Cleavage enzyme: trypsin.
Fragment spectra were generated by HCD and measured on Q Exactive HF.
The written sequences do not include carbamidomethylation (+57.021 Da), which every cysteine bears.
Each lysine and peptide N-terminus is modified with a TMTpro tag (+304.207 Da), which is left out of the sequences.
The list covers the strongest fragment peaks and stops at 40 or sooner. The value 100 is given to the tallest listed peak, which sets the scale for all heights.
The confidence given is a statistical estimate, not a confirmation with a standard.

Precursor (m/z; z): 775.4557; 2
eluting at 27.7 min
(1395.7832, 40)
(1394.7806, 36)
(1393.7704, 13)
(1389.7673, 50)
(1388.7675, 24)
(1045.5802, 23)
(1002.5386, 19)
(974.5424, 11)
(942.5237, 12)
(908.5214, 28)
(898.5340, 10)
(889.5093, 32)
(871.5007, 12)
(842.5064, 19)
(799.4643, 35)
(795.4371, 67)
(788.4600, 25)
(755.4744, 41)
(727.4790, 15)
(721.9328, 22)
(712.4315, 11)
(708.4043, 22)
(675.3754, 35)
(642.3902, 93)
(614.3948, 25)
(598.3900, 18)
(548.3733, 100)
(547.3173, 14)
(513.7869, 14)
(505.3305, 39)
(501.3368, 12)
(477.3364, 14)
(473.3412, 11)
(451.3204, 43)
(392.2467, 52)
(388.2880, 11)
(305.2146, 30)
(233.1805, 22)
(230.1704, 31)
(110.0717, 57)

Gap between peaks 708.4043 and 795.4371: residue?
For a gap of 87.0328, the match is serine (S), with residue mass 87.0320.

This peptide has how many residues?
It has 8 residues.

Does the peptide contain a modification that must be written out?
None to report.

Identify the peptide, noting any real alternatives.
#1 SIHISCPK	secure

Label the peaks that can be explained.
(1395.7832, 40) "n/a"
(1394.7806, 36) "n/a"
(1393.7704, 13) "n/a"
(1389.7673, 50) "n/a"
(1388.7675, 24) "n/a"
(1045.5802, 23) "y(6)"
(1002.5386, 19) "b(6)"
(974.5424, 11) "a(6)"
(942.5237, 12) "n/a"
(908.5214, 28) "y(5)"
(898.5340, 10) "n/a"
(889.5093, 32) "n/a"
(871.5007, 12) "n/a"
(842.5064, 19) "b(5)"
(799.4643, 35) "n/a"
(795.4371, 67) "y(4)"
(788.4600, 25) "n/a"
(755.4744, 41) "b(4)"
(727.4790, 15) "a(4)"
(721.9328, 22) "n/a"
(712.4315, 11) "n/a"
(708.4043, 22) "y(3)"
(675.3754, 35) "n/a"
(642.3902, 93) "b(3)"
(614.3948, 25) "a(3)"
(598.3900, 18) "n/a"
(548.3733, 100) "y(2)"
(547.3173, 14) "n/a"
(513.7869, 14) "n/a"
(505.3305, 39) "b(2)"
(501.3368, 12) "n/a"
(477.3364, 14) "a(2)"
(473.3412, 11) "n/a"
(451.3204, 43) "y(1)"
(392.2467, 52) "b(1)"
(388.2880, 11) "n/a"
(305.2146, 30) "cleaved tag"
(233.1805, 22) "n/a"
(230.1704, 31) "n/a"
(110.0717, 57) "imm(H)"
Probably co-isolated: NQQITHANNTVSNFK, 3+, precursor 775.43. Ions: 547.3173 (b(2)) | 598.3900 (y(2)) | 675.3754 (b(3)) | 712.4315 (y(3)) | 788.4600 (b(4)) | 799.4643 (y(4)) | 889.5093 (b(5)) | 898.5340 (y(5))